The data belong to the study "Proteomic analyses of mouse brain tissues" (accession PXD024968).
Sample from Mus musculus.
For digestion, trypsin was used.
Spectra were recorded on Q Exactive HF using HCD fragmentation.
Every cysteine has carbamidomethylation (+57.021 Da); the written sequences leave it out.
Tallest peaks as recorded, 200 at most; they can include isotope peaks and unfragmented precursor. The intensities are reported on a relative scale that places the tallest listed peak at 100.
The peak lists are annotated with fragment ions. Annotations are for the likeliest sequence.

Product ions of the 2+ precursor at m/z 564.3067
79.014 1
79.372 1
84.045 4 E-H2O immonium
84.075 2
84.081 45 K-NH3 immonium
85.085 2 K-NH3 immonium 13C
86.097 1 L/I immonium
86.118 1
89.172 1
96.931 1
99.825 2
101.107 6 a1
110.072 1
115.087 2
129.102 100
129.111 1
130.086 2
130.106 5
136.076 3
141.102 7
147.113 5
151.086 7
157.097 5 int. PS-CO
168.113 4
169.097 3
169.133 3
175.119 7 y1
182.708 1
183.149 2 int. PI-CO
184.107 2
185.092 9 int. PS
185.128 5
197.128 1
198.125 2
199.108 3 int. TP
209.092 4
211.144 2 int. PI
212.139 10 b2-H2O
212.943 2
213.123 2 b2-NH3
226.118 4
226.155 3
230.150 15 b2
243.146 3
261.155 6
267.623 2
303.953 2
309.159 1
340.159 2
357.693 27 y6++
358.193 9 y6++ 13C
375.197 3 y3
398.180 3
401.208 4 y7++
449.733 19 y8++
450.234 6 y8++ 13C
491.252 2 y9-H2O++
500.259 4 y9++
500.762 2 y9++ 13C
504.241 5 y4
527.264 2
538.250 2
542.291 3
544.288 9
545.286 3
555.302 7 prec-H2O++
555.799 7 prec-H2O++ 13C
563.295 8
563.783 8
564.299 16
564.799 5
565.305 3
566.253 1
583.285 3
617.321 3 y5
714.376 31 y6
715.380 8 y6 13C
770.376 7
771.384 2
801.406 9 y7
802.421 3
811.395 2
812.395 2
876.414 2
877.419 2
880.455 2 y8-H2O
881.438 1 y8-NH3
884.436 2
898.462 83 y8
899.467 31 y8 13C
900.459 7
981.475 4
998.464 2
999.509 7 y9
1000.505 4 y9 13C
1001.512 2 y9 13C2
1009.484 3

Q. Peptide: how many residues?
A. It has 10 residues.

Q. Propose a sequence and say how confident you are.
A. KTPSPIEAER, 0.99

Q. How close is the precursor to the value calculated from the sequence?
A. The theoretical m/z is 564.3064, which gives an error of +0.5 ppm.